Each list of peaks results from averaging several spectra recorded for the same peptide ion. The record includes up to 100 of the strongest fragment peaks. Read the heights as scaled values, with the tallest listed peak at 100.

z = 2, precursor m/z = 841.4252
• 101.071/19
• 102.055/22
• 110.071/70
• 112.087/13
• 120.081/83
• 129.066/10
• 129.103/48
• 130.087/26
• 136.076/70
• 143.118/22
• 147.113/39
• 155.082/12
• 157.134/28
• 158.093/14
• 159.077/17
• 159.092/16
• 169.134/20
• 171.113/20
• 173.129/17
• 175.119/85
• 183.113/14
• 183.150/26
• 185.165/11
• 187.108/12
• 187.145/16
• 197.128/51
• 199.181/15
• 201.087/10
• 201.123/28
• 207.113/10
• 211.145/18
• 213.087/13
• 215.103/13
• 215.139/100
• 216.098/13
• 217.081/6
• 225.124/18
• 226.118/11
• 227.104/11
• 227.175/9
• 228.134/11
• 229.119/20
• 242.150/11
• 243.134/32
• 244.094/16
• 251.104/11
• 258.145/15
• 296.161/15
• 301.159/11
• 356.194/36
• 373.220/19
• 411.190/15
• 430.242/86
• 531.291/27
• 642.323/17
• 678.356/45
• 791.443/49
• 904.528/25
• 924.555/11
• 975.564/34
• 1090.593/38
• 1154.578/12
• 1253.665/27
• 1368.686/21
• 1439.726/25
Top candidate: ELADYDAIIFGTPTR
Reliability: firm
Elemental formula: C76H116N18O25; Bonds covered: 11 of 14; Protein match: NAD(P)H dehydrogenase (quinone) (wrbA, P0A8G6); Protein positions: 65-79; Protein's organism: Escherichia coli
Annotation: y1 = 175.12, y3 = 373.22, y5 = 531.29, y6 = 678.36, y7 = 791.44, y8 = 904.53, y9 = 975.56, y10 = 1090.59, y11 = 1253.67, y12 = 1368.69, y13 = 1439.73, b2 = 243.13, y1-NH3 = 158.09, y3-NH3 = 356.19, b2-H2O = 225.12, b3-H2O = 296.16, b4-H2O = 411.19, a1 = 102.06, a2 = 215.14, internal GT = 159.08, internal II-CO = 199.18, internal II = 227.18, immonium R-NH3 = 112.09, immonium F = 120.08, immonium Y = 136.08

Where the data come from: The sample analysed here came from Escherichia coli. Peptides were fragmented with HCD.